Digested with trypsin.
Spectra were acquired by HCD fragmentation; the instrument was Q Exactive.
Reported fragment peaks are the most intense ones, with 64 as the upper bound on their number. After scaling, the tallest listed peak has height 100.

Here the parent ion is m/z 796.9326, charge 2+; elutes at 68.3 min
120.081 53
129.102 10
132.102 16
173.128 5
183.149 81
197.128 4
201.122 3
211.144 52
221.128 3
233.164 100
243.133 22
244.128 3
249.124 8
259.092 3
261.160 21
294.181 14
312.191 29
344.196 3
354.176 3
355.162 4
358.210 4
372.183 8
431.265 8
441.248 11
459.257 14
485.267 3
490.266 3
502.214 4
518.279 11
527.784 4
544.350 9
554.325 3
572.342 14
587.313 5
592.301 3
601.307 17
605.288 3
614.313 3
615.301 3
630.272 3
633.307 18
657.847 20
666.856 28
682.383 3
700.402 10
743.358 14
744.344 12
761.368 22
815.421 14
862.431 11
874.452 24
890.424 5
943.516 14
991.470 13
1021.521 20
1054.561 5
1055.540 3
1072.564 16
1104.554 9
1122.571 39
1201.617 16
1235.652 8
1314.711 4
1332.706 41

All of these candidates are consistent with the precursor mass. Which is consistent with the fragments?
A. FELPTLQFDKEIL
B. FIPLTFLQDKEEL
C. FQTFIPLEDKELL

Option: B; peptide: FIPLTFLQDKEEL.

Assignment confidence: confident
Assignments:
m/z 233.164: a2
m/z 183.149: internal IP-CO
m/z 120.081: Imm-F
m/z 211.144: internal IP
m/z 1332.706: b11
m/z 1122.571: y9
m/z 312.191: internal PLT
m/z 666.856: b11²⁺
m/z 874.452: y7
m/z 243.133: y2-H2O
m/z 761.368: y6
m/z 261.160: b2
m/z 1021.521: y8
m/z 657.847: b11-H2O²⁺
m/z 633.307: y5
m/z 132.102: y1
m/z 572.342: b5
m/z 943.516: b8-NH3
m/z 459.257: internal PLTF
m/z 294.181: internal PLT-H2O
m/z 743.358: y6-H2O
m/z 744.344: y6-NH3
m/z 518.279: y4
m/z 700.402: internal PLTFLQ
m/z 544.350: a5
m/z 1104.554: y9-H2O
m/z 372.183: y3-H2O
m/z 1235.652: y10
m/z 249.124: internal TF
m/z 502.214: internal DKEE
m/z 1314.711: b11-H2O
m/z 358.210: b3
m/z 221.128: internal TF-CO
m/z 615.301: y5-H2O
m/z 244.128: internal DK
m/z 490.266: internal TFLQ
m/z 554.325: b5-H2O
m/z 259.092: internal EE